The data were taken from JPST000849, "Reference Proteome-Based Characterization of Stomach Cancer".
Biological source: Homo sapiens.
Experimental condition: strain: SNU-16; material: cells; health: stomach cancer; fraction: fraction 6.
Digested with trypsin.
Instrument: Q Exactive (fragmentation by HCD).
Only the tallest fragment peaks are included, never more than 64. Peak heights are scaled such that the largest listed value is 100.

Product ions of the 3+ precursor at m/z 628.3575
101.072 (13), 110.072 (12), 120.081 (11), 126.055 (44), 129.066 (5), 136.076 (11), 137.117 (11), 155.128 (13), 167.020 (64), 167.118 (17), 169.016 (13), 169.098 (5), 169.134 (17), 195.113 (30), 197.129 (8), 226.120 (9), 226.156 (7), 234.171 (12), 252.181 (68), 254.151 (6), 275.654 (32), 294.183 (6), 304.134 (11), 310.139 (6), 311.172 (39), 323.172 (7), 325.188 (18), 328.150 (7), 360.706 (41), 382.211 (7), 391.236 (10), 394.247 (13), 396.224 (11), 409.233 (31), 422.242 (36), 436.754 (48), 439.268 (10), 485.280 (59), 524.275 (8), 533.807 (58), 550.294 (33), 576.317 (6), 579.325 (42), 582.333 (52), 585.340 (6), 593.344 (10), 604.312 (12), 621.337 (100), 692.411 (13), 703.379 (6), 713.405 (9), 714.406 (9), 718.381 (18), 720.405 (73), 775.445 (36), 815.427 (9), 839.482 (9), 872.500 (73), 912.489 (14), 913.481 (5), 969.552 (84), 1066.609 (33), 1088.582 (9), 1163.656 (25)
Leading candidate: PAGPVQAVPPPPPVPTEPK(+8), 0.99
Monoisotopic mass: 1882.0444 Da; Mass error: +3.3 ppm; Bond coverage: 14 of 18; Precursor neutral mass: 1882.051 Da
Identified fragments: 621.337 = b7; 969.552 = y9; 720.405 = b8; 872.500 = y8; 252.181 = y2; 485.280 = y9²⁺; 533.807 = y10²⁺; 582.333 = y11²⁺; 436.754 = y8²⁺; 579.325 = y5; 422.242 = b5; 775.445 = y7; 1066.609 = y10; 550.294 = b6; 195.113 = internal-PP; 1163.656 = y11; 325.188 = internal-PVQ; 169.134 = internal-PV-CO; 167.118 = internal-PP-CO; 155.128 = y1; 394.247 = a5; 101.072 = imm. Q; 692.411 = a8; 604.312 = b7-NH3; 234.171 = y2-H2O; 396.224 = internal-PVQA; 137.117 = y1-H2O; 593.344 = a7; 391.236 = internal-VPPP; 226.120 = b3; 524.275 = internal-PVPTE; 197.129 = internal-PV; 328.150 = internal-PTE; 382.211 = internal-GPVQ; 323.172 = b4; 703.379 = b8-NH3; 585.340 = internal-PPPPPV; 294.183 = internal-VPP; 310.139 = internal-PTE-H2O; 254.151 = internal-GPV; 169.098 = b2; 129.066 = internal-AG